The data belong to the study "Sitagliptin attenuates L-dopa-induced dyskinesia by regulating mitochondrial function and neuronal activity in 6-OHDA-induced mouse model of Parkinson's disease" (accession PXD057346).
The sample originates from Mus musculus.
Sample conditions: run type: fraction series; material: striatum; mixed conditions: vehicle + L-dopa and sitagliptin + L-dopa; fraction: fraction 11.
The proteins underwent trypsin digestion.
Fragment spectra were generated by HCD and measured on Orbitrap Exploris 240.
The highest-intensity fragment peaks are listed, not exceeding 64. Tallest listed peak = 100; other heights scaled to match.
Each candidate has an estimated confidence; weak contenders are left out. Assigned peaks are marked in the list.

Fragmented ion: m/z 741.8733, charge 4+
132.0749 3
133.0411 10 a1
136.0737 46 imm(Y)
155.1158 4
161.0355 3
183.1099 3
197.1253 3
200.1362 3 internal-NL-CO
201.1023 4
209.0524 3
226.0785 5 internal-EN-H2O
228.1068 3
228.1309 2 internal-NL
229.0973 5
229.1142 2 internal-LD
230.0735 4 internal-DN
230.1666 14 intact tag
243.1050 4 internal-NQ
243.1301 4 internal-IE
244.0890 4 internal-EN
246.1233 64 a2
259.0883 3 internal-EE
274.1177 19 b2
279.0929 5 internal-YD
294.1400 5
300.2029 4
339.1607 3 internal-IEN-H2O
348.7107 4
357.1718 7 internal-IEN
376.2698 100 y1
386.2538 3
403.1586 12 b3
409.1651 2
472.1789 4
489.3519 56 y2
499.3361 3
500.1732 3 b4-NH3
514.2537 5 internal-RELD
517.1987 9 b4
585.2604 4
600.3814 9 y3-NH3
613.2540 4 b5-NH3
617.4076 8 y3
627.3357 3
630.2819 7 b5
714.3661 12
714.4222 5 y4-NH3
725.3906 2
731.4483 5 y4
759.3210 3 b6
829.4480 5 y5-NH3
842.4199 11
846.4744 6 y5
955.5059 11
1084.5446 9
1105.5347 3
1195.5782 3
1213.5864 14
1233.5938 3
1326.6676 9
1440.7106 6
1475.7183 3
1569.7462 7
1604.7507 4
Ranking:
* C[+57.0215]IENLEELQSLRELDLYDNQIK[+229.1629] | highly likely, 90%
Calculated mass: 2963.5113 Da
Intensity explained: 73%
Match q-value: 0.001
Protein: Protein phosphatase 1 regulatory subunit 7 (Ppp1r7, Q3UM45)
Position in protein: 113-134
Residues the ladder does not order: C1-I2, E7-Y17